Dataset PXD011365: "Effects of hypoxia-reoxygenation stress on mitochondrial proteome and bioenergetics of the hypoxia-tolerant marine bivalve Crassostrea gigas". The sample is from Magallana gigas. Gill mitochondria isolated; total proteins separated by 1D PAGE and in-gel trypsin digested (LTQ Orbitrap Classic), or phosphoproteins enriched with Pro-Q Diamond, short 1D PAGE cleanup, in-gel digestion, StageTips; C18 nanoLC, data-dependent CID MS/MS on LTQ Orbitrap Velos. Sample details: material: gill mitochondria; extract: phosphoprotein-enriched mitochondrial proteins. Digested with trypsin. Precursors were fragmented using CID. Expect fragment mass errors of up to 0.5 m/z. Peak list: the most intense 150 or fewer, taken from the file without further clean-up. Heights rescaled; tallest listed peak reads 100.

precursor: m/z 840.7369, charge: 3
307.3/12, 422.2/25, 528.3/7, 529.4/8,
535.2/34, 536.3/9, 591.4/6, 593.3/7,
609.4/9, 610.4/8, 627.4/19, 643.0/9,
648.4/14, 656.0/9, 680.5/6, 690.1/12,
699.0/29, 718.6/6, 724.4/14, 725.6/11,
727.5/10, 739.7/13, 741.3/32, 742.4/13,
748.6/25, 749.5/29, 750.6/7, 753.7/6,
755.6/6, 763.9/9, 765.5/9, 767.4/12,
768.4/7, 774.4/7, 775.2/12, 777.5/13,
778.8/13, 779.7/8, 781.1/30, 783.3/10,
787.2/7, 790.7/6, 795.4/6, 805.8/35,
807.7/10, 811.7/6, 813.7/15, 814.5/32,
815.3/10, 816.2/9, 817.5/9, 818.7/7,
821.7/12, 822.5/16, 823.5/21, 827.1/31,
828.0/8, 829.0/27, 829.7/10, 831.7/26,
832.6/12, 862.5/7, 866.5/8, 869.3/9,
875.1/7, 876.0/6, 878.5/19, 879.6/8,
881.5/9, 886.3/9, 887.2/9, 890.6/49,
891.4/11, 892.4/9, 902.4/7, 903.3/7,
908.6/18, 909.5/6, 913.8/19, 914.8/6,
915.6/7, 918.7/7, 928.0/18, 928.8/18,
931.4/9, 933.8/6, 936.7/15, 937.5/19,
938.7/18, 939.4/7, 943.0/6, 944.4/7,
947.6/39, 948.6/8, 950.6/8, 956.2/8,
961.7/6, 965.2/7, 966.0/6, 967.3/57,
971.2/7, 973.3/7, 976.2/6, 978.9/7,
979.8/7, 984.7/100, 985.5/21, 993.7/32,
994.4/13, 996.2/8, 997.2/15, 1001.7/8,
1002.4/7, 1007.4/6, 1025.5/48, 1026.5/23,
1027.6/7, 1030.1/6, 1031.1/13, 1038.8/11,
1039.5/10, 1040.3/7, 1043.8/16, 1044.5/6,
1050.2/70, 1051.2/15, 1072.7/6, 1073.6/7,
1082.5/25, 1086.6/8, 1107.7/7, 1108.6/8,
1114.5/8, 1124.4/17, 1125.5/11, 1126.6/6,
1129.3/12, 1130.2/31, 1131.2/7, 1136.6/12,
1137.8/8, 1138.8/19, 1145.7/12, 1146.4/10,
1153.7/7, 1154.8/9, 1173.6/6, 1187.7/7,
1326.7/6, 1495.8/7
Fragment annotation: y2 +C[Carbamidomethyl]K at 307.3; y3 +D at 422.2; y4 +I at 535.2; y5 +I at 648.4; y6 +T at 749.5; y7 +E at 878.5; y8 +F at 1025.5; y9 +V at 1124.4; y12^2 +WNE at 777.5; y14^2 +PE at 890.6; y15^2 +N at 947.6; y16^2 +V at 997.2; y19^2 +NNS at 1154.8; b5 at 528.3; b7 +VN at 741.3; b9 +PE at 967.3; b10 +W at 1153.7; b12^2 +NE at 699.0; b13 +V at 1495.8; b13^2 at 748.6; b17^2 at 993.7; b18^2 +I at 1050.2; y8-H2O at 1007.4; b6-H2O at 609.4; b7-NH3 at 724.4; b17-H2O^2 at 984.7; b6 or y10^2 at 627.4; y4+i at 536.3; b7+i at 742.4; y6+i at 750.6; y7+i at 879.6; y8+i at 1026.5; y9+i at 1125.5
Best match: VINNSVNPEWNEVFETIIDC[Carbamidomethyl]K (very high)
Formula: C111H170N28O37S
Precursor error: -4.5 ppm
Share of listed intensity explained: 39%
Backbone bonds with an ion: 14 of 20
Residues whose order the peaks leave open: V1-I2, N3-S5, P8-E9, N11-E12, C20-K21